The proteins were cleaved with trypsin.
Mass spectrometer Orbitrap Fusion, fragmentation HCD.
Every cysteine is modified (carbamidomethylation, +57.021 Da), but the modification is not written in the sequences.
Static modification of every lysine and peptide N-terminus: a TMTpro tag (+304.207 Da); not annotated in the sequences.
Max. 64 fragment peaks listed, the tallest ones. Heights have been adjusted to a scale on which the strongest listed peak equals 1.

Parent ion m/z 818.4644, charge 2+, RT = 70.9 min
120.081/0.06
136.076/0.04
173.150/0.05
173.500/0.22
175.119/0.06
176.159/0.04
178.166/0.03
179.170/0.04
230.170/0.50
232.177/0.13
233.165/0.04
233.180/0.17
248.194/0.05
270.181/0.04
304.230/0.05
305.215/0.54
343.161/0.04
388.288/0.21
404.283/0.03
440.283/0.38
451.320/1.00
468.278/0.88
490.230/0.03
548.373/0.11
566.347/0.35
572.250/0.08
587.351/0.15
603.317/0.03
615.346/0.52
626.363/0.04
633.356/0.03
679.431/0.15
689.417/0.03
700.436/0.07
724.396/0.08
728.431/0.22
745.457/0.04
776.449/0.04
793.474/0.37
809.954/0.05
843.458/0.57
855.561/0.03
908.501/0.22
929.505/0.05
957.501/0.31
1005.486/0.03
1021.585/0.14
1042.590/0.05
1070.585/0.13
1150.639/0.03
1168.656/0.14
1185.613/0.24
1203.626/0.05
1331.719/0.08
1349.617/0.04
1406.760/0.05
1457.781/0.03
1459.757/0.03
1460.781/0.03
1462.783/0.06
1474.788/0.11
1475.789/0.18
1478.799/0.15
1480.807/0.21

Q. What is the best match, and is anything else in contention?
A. YFLDNLDK
Certainty: 99%
Also possible: none close

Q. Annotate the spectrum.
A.
  120.081 immonium F
  136.076 immonium Y
  305.215 tag ion
  343.161 int. LDN
  440.283 a1
  451.320 y1
  468.278 b1
  490.230 int. FLDN
  566.347 y2
  587.351 a2
  615.346 b2
  679.431 y3
  700.436 a3
  728.431 b3
  776.449 y4-NH3
  793.474 y4
  809.954 precursor-NH3²⁺
  843.458 b4
  908.501 y5
  929.505 a5
  957.501 b5
  1021.585 y6
  1042.590 a6
  1070.585 b6
  1150.639 y7-H2O
  1168.656 y7
  1185.613 b7

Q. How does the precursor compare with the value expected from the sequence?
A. We calculate m/z 818.4655, so the error is -1.4 ppm.

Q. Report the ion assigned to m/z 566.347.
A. Ion y2 is the peak at m/z 566.347: the last 2 residues (DK), charge 1+.